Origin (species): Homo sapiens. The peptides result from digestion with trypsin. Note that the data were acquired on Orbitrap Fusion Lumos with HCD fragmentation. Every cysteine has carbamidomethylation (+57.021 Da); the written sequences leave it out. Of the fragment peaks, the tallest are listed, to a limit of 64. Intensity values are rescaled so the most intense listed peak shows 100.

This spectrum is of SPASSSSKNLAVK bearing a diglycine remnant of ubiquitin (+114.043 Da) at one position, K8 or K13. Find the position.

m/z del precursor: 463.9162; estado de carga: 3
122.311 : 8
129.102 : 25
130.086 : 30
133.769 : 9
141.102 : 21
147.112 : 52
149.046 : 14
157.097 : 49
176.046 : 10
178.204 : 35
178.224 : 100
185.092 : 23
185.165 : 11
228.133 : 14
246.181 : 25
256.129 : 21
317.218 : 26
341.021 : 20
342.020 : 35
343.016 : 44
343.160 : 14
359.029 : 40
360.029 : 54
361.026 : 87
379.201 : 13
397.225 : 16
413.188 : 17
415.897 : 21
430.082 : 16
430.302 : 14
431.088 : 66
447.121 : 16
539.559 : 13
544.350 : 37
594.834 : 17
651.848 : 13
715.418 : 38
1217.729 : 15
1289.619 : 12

Looking at y1 at 147.112, y2 at 246.181 and y3 at 317.218, the match is with K8, not with K13. The modified site is K8, giving SPASSSSK(gg)NLAVK.

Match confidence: 99%
What each peak is: y1 147.112; y2 246.181; y3 317.218; y4 430.302; y5 544.350; y12 2+ 651.848; b2 185.092; b3 256.129; b4 343.160; y1-H2O 129.102; y1-NH3 130.086; a2 157.097; a3 228.133